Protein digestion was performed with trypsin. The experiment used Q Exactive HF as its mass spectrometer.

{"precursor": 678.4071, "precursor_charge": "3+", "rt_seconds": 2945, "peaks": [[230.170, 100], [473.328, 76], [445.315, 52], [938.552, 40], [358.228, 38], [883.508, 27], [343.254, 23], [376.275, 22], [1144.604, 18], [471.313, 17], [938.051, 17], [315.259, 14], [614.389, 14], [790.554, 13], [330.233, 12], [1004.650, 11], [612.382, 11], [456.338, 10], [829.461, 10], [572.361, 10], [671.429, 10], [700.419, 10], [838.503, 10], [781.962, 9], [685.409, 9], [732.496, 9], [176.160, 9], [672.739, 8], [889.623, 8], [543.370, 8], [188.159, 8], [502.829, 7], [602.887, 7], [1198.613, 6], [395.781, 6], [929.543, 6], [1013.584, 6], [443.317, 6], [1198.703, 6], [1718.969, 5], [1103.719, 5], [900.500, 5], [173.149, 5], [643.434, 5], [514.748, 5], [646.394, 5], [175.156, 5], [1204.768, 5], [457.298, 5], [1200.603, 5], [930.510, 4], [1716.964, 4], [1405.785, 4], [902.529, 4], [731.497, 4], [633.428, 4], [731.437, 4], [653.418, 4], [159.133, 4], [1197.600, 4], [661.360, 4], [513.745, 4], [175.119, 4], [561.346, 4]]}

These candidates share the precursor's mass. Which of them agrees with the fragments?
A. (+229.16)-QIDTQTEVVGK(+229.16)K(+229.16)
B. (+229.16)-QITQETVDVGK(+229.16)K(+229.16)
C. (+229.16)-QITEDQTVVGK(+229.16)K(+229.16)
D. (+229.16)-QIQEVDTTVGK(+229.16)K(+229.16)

It is B, (+229.16)-QITQETVDVGK(+229.16)K(+229.16). How many b and y ions does each candidate match? 11 for A, 20 for B, 13 for C and 12 for D.

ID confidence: 0.99
Labelled peaks:
- 230.170: cleaved tag
- 330.233: a1
- 358.228: b1
- 376.275: y1
- 395.781: y3(2+)
- 443.317: a2
- 445.315: y4(2+)
- 471.313: b2
- 502.829: y5(2+)
- 572.361: b3
- 602.887: y7(2+)
- 672.739: precursor-17(3+)
- 700.419: b4
- 731.437: y9(2+)
- 781.962: y10(2+)
- 790.554: y3
- 829.461: b5
- 838.503: y11(2+)
- 889.623: y4
- 930.510: b6
- 1004.650: y5
- 1103.719: y6
- 1144.604: b8
- 1204.768: y7
Likely co-fragmented peptide: (+229.16)-IISQPDPK(+229.16) (2+), giving b2 456.338, y2 473.328, b3 543.370, b4 671.429, y4 685.409, b6 883.508, y6 900.500, y7 1013.584